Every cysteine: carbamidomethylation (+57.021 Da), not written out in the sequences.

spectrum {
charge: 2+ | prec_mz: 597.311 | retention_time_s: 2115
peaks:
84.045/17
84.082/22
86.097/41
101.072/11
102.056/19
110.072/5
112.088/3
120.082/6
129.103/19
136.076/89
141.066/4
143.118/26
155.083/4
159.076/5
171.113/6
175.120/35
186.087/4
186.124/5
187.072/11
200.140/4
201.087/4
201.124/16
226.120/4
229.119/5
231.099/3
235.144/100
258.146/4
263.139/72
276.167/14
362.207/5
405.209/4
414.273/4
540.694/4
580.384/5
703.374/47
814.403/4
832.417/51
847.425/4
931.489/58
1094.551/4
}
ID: VYVEGQLETR (very strong)
Mods: none | Theoretical neutral mass: 1192.6088 Da | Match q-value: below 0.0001 | Taxon: Paracoccus denitrificans | Precursor neutral mass: 1192.607 Da
Ion assignments: E-H2O immonium 84.045, L/I immonium 86.097, Q immonium 101.072, E immonium 102.056, R-NH3 immonium 112.088, Y immonium 136.076, int. EG-CO 159.076, y1 175.120, int. GQ 186.087, int. EG 187.072, int. VE-CO 201.124, int. VE 229.119, int. ET 231.099, a2 235.144, b2 263.139, y2 276.167, b3 362.207, y3 405.209, y6 703.374, y7-H2O 814.403, y7 832.417, y8 931.489, y9 1094.551

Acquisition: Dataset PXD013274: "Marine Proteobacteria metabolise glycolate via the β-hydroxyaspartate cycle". The biological material was derived from Paracoccus denitrificans PD1222. Sample details: strain: PD1222; material: cells; time: mid-exponential phase; extract: SDS lysate, tryptic peptides (SP3). Peptides were generated by digestion with trypsin. Spectra from Q Exactive.